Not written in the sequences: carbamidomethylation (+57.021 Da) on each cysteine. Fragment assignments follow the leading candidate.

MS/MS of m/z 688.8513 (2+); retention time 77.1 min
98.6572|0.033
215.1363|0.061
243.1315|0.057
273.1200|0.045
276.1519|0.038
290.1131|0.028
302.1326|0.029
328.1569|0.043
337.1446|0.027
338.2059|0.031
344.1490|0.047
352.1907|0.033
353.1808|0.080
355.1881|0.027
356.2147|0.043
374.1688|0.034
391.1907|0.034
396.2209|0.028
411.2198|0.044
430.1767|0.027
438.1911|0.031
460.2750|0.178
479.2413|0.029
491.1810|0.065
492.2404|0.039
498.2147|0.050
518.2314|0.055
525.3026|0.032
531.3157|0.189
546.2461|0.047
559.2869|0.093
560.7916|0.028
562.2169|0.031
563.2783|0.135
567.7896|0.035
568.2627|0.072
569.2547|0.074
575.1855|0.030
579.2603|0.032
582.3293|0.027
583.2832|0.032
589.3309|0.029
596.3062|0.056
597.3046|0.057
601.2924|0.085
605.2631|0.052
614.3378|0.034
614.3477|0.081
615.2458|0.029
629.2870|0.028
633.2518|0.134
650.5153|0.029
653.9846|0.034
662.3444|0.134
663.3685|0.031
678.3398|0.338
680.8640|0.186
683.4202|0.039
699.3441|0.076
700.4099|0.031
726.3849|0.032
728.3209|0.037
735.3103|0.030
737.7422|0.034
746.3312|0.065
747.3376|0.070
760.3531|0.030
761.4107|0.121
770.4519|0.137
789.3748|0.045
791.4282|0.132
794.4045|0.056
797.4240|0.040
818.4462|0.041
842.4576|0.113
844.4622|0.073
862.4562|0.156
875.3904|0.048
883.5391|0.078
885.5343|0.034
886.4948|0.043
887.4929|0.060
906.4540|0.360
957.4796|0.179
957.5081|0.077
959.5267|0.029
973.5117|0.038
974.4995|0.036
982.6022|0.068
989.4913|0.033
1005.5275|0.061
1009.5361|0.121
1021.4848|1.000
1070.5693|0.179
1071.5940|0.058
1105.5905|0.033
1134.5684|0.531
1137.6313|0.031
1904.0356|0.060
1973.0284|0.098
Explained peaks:
- y2, 276.1519
- y4, 460.2750
- y5, 531.3157
- y6, 678.3398
- y7, 791.4282
- y7^2, 396.2209
- y8, 906.4540
- y9, 1021.4848
- y10, 1134.5684
- y10^2, 567.7896
- b2, 243.1315
- b3, 356.2147
- b6, 699.3441
- y6-CH4SO, 614.3477
- y8-CH4SO, 842.4576
- y9-CH4SO, 957.4796
- y10-CH4SO, 1070.5693
- y10-NH3^2, 559.2869
- b3-H2O, 338.2059
- b5-H2O, 568.2627
- a2, 215.1363
- int(M(+15.99)AA), 290.1131
- int(DDLM(+15.99)), 491.1810
Call: EILDDLM(+15.99)AAIEK (confident)
PTMs: oxidation on M7
Chemical formula: C59H101N13O22S
Explained intensity: 49%

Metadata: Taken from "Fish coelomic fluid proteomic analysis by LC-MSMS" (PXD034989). Protease: trypsin. Source instrument: timsTOF Pro.